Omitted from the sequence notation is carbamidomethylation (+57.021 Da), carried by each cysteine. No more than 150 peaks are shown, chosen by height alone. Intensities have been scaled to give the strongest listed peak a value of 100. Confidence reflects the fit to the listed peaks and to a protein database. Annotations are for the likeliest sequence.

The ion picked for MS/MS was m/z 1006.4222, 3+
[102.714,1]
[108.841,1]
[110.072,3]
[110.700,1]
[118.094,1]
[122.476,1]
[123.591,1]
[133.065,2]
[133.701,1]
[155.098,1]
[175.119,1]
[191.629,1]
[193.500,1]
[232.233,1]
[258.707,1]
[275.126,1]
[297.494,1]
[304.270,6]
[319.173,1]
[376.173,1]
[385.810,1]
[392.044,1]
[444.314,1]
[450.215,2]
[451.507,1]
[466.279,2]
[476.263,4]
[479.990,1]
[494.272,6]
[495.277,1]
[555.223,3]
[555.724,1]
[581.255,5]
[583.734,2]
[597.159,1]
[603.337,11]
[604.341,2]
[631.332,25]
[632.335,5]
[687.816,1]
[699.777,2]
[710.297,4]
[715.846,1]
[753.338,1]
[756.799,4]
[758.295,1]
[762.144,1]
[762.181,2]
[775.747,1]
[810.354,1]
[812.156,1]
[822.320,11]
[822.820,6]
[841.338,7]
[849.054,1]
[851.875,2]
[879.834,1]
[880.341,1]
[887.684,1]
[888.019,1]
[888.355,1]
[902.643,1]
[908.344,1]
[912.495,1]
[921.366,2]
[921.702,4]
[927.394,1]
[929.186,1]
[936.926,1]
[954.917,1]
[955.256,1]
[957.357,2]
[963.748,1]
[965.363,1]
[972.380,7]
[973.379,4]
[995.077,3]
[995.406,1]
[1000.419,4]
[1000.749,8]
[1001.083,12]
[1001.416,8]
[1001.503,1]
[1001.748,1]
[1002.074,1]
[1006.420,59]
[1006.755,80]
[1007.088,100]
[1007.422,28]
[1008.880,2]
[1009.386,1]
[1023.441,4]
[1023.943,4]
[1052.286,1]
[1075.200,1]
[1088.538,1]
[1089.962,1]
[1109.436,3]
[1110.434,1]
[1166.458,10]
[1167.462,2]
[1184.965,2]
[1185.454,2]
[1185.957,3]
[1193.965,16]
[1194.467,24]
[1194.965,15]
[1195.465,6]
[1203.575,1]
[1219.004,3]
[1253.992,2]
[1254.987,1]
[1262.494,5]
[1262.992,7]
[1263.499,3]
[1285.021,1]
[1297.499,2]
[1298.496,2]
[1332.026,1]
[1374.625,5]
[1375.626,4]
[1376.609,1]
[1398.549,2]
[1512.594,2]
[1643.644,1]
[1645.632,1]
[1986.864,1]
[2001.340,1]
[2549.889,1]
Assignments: 1007.088 = parent+++ 2nd isotope; 1006.755 = parent+++ isotope; 1006.420 = parent+++; 1007.422 = parent+++ 3rd isotope; 631.332 = b6; 1194.467 = y22++ isotope; 1193.965 = y22++; 1194.965 = y22++ 2nd isotope; 1001.083 = parent-H2O+++ 2nd isotope; 822.320 = y14++; 603.337 = a6; 1166.458 = y10; 1001.416 = parent-H2O+++ 3rd isotope; 1000.749 = parent-H2O+++ isotope; 972.380 = y8; 841.338 = y7; 1262.992 = y23++ isotope; 1195.465 = y22++ 3rd isotope; 494.272 = b5; 822.820 = y14++ isotope; 581.255 = y5; 1374.625 = b14; 632.335 = b6 isotope; 1262.494 = y23++; 1000.419 = parent-H2O+++; 1375.626 = b14 isotope; 1023.441 = b20++; 756.799 = y13++; 710.297 = y6; 921.702 = y25+++ isotope; 973.379 = y8 isotope; 1023.943 = b20++ isotope; 476.263 = b5-H2O; 110.072 = imm(H); 555.223 = y9++; 1219.004 = b23++; 1109.436 = y9; 1263.499 = y23++ 2nd isotope; 583.734 = y10++; 1512.594 = y13; 450.215 = y4; 1253.992 = y23-NH3++; 1398.549 = y12; 1008.880 = y18++; 1167.462 = y10 isotope; 921.366 = y25+++; 1184.965 = y22-H2O++; 466.279 = a5; 699.777 = y12++; 851.875 = b17-H2O++; 604.341 = a6 isotope; 1298.496 = y11 isotope; 1297.499 = y11; 275.126 = int. HH; 175.119 = y1; 908.344 = y16++; 753.338 = b15++; 954.917 = b19++; 879.834 = y15++; 1088.538 = b11; 1643.644 = y14; 1009.386 = y18++ isotope; 965.363 = y17++; 1001.503 = b10; 319.173 = y3; 1110.434 = y9 isotope; 810.354 = b16++; 376.173 = int. THH; 687.816 = b14++; 495.277 = b5 isotope; 880.341 = y15++ isotope; 555.724 = y9++ isotope
Peptide matches:
1) AALTHHPAAMSNGN[Deamidated]MNTMGHMMEMMGSR	98%
Mods: deamidation on N14; Formula: C119H193N39O39S7; Theoretical neutral mass: 3016.2363 Da; Mass error: +2.8 ppm; Bonds covered: 20 of 27; Protein: Cyclic AMP-responsive element-binding protein 5 (CREB5, Q02930); Position in protein: 238-265; Taxon: Homo sapiens; Precursor neutral mass: 3016.245 Da; Residues whose order the peaks leave open: A1-L3, T4-H5, P7-M10, G26-S27

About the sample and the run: The sample analysed here came from Homo sapiens. Proteolysis: trypsin. Fragmentation mode: HCD.